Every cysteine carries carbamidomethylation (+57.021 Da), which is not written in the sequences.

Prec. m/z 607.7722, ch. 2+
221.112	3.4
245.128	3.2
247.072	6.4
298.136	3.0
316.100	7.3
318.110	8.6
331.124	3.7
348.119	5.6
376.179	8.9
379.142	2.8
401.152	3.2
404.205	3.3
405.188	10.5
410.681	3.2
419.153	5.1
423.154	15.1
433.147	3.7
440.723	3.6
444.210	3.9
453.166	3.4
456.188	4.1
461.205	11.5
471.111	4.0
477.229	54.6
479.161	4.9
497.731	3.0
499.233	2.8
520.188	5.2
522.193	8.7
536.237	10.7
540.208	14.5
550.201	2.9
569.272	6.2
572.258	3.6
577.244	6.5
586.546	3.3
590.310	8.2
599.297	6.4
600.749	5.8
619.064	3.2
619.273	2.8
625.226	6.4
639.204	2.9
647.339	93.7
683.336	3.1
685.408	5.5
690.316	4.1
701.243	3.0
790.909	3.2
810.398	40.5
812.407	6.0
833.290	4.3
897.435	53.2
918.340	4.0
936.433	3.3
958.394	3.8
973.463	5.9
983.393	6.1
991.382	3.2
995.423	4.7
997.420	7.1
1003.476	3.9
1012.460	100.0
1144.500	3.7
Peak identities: 1012.460 is y9 | 647.339 is y6 | 477.229 is y4 | 897.435 is y8 | 810.398 is y7 | 376.179 is y3 | 318.110 is b3 | 590.310 is y5 | 247.072 is internal-MD | 625.226 is b6 | 995.423 is y9-NH3 | 444.210 is internal-ITND | 331.124 is internal-TND | 572.258 is y10++ | 497.731 is y9-H2O++ | 550.201 is b5-H2O
Suggested sequence: AMDSYGITNDK
Estimated probability: 99%
Share of listed intensity explained: 62%
Backbone bonds with an ion: 8 of 10
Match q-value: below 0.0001
Measured neutral mass: 1213.530 Da
Stretches of unproven order: N9-K11

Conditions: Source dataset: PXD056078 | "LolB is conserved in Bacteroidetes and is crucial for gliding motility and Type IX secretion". The sample was sourced from Flavobacterium johnsoniae. For digestion, trypsin was used. The instrument used was timsTOF Pro.